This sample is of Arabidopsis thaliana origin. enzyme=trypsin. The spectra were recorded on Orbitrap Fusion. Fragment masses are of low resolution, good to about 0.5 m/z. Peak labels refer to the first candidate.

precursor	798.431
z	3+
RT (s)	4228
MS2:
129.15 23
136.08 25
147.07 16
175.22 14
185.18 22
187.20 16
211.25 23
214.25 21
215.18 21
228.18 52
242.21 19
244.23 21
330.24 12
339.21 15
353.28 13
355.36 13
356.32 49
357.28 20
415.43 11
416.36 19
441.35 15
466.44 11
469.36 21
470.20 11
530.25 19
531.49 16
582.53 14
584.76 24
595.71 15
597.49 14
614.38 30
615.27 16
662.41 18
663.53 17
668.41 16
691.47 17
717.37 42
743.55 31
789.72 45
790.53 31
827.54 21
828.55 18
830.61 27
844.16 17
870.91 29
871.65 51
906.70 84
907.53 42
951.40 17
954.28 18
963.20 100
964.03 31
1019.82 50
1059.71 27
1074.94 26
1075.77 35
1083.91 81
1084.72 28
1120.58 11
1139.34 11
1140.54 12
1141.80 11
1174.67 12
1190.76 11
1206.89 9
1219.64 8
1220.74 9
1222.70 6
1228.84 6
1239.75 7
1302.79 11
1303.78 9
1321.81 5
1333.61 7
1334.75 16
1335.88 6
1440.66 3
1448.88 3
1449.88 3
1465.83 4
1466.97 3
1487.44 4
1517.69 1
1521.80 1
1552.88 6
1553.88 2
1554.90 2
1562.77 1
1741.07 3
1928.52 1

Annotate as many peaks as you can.
147.07 is y1 | 416.36 is y3 | 717.37 is y5 | 830.61 is y6 | 1302.79 is y11 | 1465.83 is y12 | 1552.88 is y13 | 827.54 is y14++ | 1741.07 is y15 | 870.91 is y15++ | 906.70 is y16++ | 963.20 is y17++ | 1019.82 is y18++ | 1083.91 is y19++ | 228.18 is b2 | 356.32 is b3 | 469.36 is b4 | 582.53 is b5 | 129.15 is y1-H2O | 1448.88 is y12-NH3 | 954.28 is y17-H2O++ | 211.25 is b2-NH3 | 339.21 is b3-NH3 | 441.35 is a4 | 136.08 is imm(Y) | 1303.78 is y11 13C | 1449.88 is y12-NH3 13C | 1466.97 is y12 13C | 1553.88 is y13 13C

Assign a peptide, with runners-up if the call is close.
1. VQQILASTSYNGTTVIWDLRK 99%

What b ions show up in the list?
b2, b3, b4 and b5.

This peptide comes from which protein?
Protein transport protein SEC31 homolog B (SEC31B, Q8L611), residues 184 to 204; the same sequence is also encoded elsewhere (other genes: 3).

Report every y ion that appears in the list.
y1, y3, y5, y6, y11, y12, y13, y14, y15, y16, y17, y18 and y19.